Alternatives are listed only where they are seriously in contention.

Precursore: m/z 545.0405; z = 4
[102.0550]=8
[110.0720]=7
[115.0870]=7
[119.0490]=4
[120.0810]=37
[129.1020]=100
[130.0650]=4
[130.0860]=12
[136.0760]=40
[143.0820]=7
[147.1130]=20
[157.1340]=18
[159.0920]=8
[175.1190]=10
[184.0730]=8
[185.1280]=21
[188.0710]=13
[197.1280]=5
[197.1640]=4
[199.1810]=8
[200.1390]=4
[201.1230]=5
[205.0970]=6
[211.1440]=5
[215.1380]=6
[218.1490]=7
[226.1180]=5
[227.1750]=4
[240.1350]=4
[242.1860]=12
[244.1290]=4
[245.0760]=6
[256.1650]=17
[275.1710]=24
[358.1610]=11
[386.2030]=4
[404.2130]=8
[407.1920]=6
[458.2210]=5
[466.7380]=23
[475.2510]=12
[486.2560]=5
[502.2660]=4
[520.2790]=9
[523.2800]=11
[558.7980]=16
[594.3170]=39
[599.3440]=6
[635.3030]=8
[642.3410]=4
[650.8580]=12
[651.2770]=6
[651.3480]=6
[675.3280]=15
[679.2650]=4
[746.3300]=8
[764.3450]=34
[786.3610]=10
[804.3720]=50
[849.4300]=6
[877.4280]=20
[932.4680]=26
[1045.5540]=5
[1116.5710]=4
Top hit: YDKIDEIIAALKEEAAEGAK - secure, 99%
Modified residues: none
Precursor mass error: +3.0 ppm
Intensity explained: 82%
Bond coverage: 16 of 19
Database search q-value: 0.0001
Taxon: Neurospora crassa
Measured neutral mass: 2176.133 Da
Peak identities:
mz,ion
147.1130,y1
218.1490,y2
275.1710,y3
404.2130,y4
475.2510,y5
675.3280,y7
804.3720,y8
932.4680,y9
466.7380,y9++
1045.5540,y10
523.2800,y10++
558.7980,y11++
594.3170,y12++
650.8580,y13++
407.1920,b3
520.2790,b4
635.3030,b5
764.3450,b6
877.4280,b7
129.1020,y1-H2O
130.0860,y1-NH3
200.1390,y2-H2O
201.1230,y2-NH3
386.2030,y4-H2O
458.2210,y5-NH3
786.3610,y8-H2O
642.3410,y13-NH3++
502.2660,b4-H2O
746.3300,b6-H2O
849.4300,a7
115.0870,int AA-CO
143.0820,int AA
157.1340,int IA-CO
185.1280,int IA
199.1810,int II-CO
227.1750,int II
242.1860,int KI
244.1290,int DK
245.0760,int DE
256.1650,int IAA
358.1610,int IDE
486.2560,int KIDE
102.0550,E immonium
136.0760,Y immonium

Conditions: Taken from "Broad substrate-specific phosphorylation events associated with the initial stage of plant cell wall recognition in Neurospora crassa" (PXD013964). Species of origin: Neurospora crassa. Recorded for this sample: strain: FGSC 2489; genotype: wild type; medium: Vogel's salts, pre-grown on 2% sucrose; treatment: glucomannodextrins; dose: 2 mM; time: 2 minute. Protease for the digest: trypsin. Spectra were acquired on Q Exactive.